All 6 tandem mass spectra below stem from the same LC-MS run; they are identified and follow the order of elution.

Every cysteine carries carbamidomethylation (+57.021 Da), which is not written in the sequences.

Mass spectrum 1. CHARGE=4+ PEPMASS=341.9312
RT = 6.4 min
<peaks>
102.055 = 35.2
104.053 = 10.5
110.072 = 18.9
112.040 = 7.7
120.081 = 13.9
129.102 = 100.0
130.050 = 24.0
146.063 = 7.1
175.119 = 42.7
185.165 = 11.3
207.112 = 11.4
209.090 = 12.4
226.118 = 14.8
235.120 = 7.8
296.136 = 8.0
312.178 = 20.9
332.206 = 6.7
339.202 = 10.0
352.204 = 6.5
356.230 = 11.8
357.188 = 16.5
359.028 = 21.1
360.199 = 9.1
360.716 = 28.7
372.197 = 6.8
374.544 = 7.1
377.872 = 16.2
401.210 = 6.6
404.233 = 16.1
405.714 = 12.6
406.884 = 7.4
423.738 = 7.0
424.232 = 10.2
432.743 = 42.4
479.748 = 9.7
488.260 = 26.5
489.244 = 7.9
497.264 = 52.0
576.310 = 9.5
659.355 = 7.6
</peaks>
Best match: [+42.0106]-SNKEGSGGFRKR 99%
Calculated monoisotopic mass: 1363.6957 Da; Matched intensity: 45%; Protein's organism: Homo sapiens
Matched peaks:
497.26,y9^2
175.12,y1
432.74,y8^2
102.06,a1
360.72,y6^2
488.26,y9-H2O^2
130.05,b1
404.23,y7^2
120.08,immonium F
424.23,y8-NH3^2
374.54,y10^3
423.74,y8-H2O^2
332.21,y5^2
352.20,y6-NH3^2

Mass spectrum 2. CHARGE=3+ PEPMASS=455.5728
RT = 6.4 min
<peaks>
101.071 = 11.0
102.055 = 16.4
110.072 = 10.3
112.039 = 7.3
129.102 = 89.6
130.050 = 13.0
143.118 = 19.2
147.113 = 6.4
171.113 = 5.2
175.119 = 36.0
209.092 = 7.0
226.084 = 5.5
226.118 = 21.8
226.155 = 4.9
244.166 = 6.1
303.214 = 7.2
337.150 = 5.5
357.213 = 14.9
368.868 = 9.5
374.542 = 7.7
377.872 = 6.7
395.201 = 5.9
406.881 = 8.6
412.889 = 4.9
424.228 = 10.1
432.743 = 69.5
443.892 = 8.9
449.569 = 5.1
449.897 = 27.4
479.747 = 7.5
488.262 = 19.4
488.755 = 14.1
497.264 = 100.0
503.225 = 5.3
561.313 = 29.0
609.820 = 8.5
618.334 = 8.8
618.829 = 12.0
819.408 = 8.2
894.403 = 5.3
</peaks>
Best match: [+42.0106]-SNKEGSGGFRKR 99%
Calculated monoisotopic mass: 1363.6957 Da; Matched intensity: 56%; Protein's organism: Homo sapiens
Matched peaks:
497.26,y9^2
432.74,y8^2
175.12,y1
561.31,y10^2
449.90,p-NH3^3
488.26,y9-H2O^2
102.06,a1
488.76,y9-NH3^2
130.05,b1
424.23,y8-NH3^2
618.33,y11^2
609.82,y11-NH3^2
374.54,y10^3
303.21,y2
226.08,b2-H2O
449.57,p-H2O^3

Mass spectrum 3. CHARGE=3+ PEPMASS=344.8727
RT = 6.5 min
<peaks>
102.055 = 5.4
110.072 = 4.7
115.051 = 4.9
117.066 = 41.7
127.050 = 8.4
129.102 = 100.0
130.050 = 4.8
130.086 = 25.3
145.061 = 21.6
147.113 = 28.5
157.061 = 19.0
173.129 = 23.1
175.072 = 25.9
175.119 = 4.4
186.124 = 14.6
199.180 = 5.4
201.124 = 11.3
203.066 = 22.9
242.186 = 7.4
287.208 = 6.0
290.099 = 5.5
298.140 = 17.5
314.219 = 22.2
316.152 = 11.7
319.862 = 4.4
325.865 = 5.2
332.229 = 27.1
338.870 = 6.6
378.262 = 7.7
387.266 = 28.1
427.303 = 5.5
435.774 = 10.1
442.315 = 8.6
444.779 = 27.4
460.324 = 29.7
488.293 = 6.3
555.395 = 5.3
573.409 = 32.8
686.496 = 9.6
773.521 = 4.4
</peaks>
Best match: GSDSLIKGKK 99%
Calculated monoisotopic mass: 1031.5975 Da; Matched intensity: 91%; Protein's organism: Homo sapiens
Matched peaks:
129.10,y1-H2O
117.07,a2
573.41,y5
460.32,y4
147.11,y1
387.27,y7^2
444.78,y8^2
332.23,y3
175.07,int. SD-CO
130.09,y1-NH3
173.13,int. SL-CO
203.07,int. SD
314.22,y3-H2O
145.06,b2
298.14,int. DSL-H2O
186.12,int. KG
316.15,int. DSL
201.12,int. SL
435.77,y8-H2O^2
686.50,y6
442.32,y4-H2O
127.05,b2-H2O
378.26,y7-H2O^2
242.19,int. IK
338.87,p-H2O^3
488.29,y9^2
287.21,y5^2
290.10,int. SDS
427.30,int. IKGK
325.87,y9^3
773.52,y7

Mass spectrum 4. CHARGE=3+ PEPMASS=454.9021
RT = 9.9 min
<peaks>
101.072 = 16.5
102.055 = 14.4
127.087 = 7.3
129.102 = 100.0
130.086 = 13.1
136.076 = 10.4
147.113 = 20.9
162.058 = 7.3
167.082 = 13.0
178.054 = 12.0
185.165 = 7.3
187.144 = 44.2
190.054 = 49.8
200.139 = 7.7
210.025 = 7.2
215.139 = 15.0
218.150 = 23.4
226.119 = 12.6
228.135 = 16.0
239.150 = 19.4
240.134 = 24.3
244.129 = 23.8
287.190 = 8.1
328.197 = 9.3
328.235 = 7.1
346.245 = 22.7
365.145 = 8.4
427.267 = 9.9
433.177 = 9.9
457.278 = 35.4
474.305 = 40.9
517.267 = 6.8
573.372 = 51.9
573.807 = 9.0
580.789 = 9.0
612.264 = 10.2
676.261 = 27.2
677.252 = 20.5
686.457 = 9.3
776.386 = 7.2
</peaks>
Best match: [+43.0058]-M[+15.9949]DKNELVQKAK 90%
Calculated monoisotopic mass: 1361.6973 Da; Matched intensity: 53%; Protein's organism: Homo sapiens
Matched peaks:
129.10,y1-H2O
573.37,y5
474.31,y4
457.28,y4-NH3
218.15,y2
346.25,y3
147.11,y1
677.25,b5
101.07,immonium Q
102.06,immonium E
130.09,y1-NH3
427.27,int. VQKA
328.20,int. QKA
686.46,y6
287.19,y5^2
200.14,y2-H2O
328.24,y3-H2O

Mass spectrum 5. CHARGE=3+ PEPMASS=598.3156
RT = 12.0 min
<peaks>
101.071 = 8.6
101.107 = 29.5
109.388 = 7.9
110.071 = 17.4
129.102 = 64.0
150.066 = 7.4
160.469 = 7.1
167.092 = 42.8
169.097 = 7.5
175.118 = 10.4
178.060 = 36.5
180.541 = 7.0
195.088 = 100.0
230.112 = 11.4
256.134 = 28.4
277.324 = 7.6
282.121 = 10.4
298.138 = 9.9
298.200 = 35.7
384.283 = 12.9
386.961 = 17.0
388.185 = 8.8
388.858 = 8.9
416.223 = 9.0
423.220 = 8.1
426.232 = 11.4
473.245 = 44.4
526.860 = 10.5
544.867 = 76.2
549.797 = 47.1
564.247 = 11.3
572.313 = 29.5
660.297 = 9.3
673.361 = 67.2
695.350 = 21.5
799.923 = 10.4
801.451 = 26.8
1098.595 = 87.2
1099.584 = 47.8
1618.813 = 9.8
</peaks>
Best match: GHSATQLPAEKTVGGPSR 99%
Calculated monoisotopic mass: 1791.9228 Da; Matched intensity: 63%; Protein's organism: Homo sapiens
Matched peaks:
195.09,b2
1098.60,y11
673.36,y7
549.80,y11^2
473.25,y5
167.09,a2
572.31,y6
101.11,immonium K
801.45,y8
695.35,b7
110.07,immonium H
230.11,int. TQ
426.23,int. PAEK
564.25,b6-H2O
799.92,y16^2
175.12,y1
282.12,b3
298.14,int. PAE
1618.81,b17
416.22,y4
388.19,b8-NH3^2
101.07,immonium Q
423.22,b9-H2O^2
169.10,int. PA

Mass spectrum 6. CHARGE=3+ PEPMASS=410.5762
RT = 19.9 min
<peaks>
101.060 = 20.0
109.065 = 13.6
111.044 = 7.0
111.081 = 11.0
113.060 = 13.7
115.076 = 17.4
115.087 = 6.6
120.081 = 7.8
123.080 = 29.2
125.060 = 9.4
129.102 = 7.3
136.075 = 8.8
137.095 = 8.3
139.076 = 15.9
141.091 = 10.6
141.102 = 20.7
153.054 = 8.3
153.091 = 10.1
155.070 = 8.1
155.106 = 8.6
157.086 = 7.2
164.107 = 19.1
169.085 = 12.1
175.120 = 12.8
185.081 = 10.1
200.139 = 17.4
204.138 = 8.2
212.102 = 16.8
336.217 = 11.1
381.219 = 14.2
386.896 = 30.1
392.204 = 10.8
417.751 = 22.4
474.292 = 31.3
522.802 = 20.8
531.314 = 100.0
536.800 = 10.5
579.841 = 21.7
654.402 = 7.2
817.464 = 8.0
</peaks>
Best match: APNIYLVRQR 99%
Calculated monoisotopic mass: 1228.7040 Da; Matched intensity: 49%; Protein's organism: Homo sapiens
Matched peaks:
531.31,y8^2
474.29,y7^2
386.90,y9^3
417.75,y6^2
579.84,y9^2
522.80,y8-NH3^2
141.10,a2
212.10,int. PN
175.12,y1
336.22,y5^2
136.08,immonium Y
817.46,y6-NH3
654.40,y5-NH3

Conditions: Sample origin: Homo sapiens. The sample: material: ejaculated spermatozoa. Digestion protease: trypsin. These are HCD spectra.